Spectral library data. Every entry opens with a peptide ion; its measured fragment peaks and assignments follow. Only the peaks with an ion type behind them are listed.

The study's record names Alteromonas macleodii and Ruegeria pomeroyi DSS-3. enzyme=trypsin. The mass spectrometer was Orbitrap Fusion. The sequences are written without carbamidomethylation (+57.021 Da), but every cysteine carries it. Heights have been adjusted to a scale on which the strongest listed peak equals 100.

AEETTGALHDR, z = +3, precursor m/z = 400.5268
```
    159.077 (rel. 18) = int(TG)
    173.093 (rel. 100) = a(2)+
    175.108 (rel. 8) = int(TT-CO)
    175.120 (rel. 53) = y(1)+
    185.093 (rel. 24) = int(TT-H2O)
    201.088 (rel. 45) = b(2)+
    203.104 (rel. 17) = int(TT)
    213.088 (rel. 19) = int(ET-H2O)
    214.107 (rel. 14) = y(3)++
    230.115 (rel. 8) = int(TGA)
    231.099 (rel. 10) = int(ET)
    251.152 (rel. 4) = int(LH)
    253.095 (rel. 8) = int(HD)
    270.650 (rel. 12) = y(4)++
    290.147 (rel. 24) = y(2)+
    306.169 (rel. 9) = y(5)++
    334.679 (rel. 31) = y(6)++
    376.197 (rel. 13) = y(7)-H2O++
    385.203 (rel. 27) = y(7)++
    410.180 (rel. 7) = y(3)-NH3+
    427.207 (rel. 62) = y(3)+
    435.727 (rel. 11) = y(8)++
    491.244 (rel. 13) = y(9)-H2O++
    540.292 (rel. 50) = y(4)+
    611.328 (rel. 26) = y(5)+
    651.324 (rel. 4) = y(6)-NH3+
    668.351 (rel. 66) = y(6)+
    769.398 (rel. 38) = y(7)+
    870.445 (rel. 8) = y(8)+
```
ID confidence: confident, 99%

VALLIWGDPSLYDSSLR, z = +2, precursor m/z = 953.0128
```
    159.092 (rel. 5) = imm. W
    171.113 (rel. 37) = b(2)+
    175.119 (rel. 13) = y(1)+
    185.129 (rel. 5) = int(AL)
    199.180 (rel. 8) = int(LL-CO)
    201.123 (rel. 3) = int(SL)
    227.175 (rel. 13) = int(LL)
    284.197 (rel. 66) = b(3)+
    298.212 (rel. 17) = int(ALL)
    340.260 (rel. 3) = int(LLI)
    369.287 (rel. 17) = a(4)+
    397.282 (rel. 33) = b(4)+
    411.298 (rel. 9) = int(ALLI)
    462.268 (rel. 20) = y(4)+
    510.364 (rel. 3) = b(5)+
    577.295 (rel. 4) = y(5)+
    696.444 (rel. 3) = b(6)+
    1019.519 (rel. 4) = y(9)-H2O+
    1037.523 (rel. 100) = y(9)+
    1152.562 (rel. 9) = y(10)+
    1209.574 (rel. 41) = y(11)+
    1395.647 (rel. 47) = y(12)+
    1508.725 (rel. 19) = y(13)+
```
ID confidence: confident, 99%

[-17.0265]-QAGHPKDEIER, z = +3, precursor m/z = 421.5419
```
    155.081 (rel. 27) = a(2)+
    158.092 (rel. 8) = y(1)-NH3+
    175.119 (rel. 66) = y(1)+
    183.077 (rel. 15) = b(2)+
    286.150 (rel. 4) = y(2)-H2O+
    287.134 (rel. 6) = y(2)-NH3+
    304.162 (rel. 47) = y(2)+
    341.181 (rel. 7) = int(PKD)
    341.847 (rel. 5) = y(8)+++
    349.162 (rel. 100) = a(4)+
    359.169 (rel. 6) = b(7)++
    377.156 (rel. 45) = b(4)+
    386.204 (rel. 4) = y(6)-H2O++
    395.207 (rel. 15) = y(6)++
    417.245 (rel. 40) = y(3)+
    443.736 (rel. 62) = y(7)++
    528.280 (rel. 7) = y(4)-H2O+
    546.291 (rel. 33) = y(4)+
    644.294 (rel. 5) = y(5)-NH3+
    661.317 (rel. 73) = y(5)+
    789.407 (rel. 24) = y(6)+
    886.460 (rel. 18) = y(7)+
```
ID confidence: confident, 99%

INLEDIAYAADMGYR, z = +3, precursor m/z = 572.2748
```
    157.133 (rel. 5) = int(IA-CO)
    158.092 (rel. 8) = y(1)-NH3+
    175.119 (rel. 30) = y(1)+
    185.128 (rel. 5) = int(IA)
    200.139 (rel. 12) = a(2)+
    201.124 (rel. 10) = int(DI-CO)
    207.112 (rel. 25) = int(AY-CO)
    211.107 (rel. 6) = b(2)-NH3+
    215.138 (rel. 5) = int(LE-CO)
    228.134 (rel. 44) = b(2)+
    229.118 (rel. 5) = int(DI)
    235.107 (rel. 21) = int(AY)
    243.134 (rel. 5) = int(LE)
    245.077 (rel. 6) = int(ED)
    258.109 (rel. 10) = int(AAD)
    300.153 (rel. 9) = int(DIA)
    306.144 (rel. 6) = int(AYA)
    321.155 (rel. 7) = y(2)-NH3+
    338.181 (rel. 6) = y(2)+
    340.150 (rel. 7) = int(LED-H2O)
    341.218 (rel. 9) = b(3)+
    357.177 (rel. 9) = int(NLE)
    358.160 (rel. 22) = int(LED)
    378.178 (rel. 10) = y(3)-NH3+
    395.204 (rel. 39) = y(3)+
    421.170 (rel. 5) = int(YAAD)
    429.198 (rel. 5) = int(EDIA)
    470.261 (rel. 5) = b(4)+
    472.204 (rel. 20) = int(NLED)
    526.245 (rel. 100) = y(4)+
    567.277 (rel. 7) = b(5)-H2O+
    568.264 (rel. 9) = b(5)-NH3+
    585.287 (rel. 25) = b(5)+
    641.270 (rel. 70) = y(5)+
    698.375 (rel. 9) = b(6)+
    712.308 (rel. 85) = y(6)+
    751.396 (rel. 5) = b(7)-H2O+
    752.389 (rel. 10) = b(7)-NH3+
    769.407 (rel. 23) = b(7)+
    783.344 (rel. 63) = y(7)+
    932.468 (rel. 5) = b(8)+
    946.404 (rel. 31) = y(8)+
    1017.449 (rel. 10) = y(9)+
```
ID confidence: confident, 99%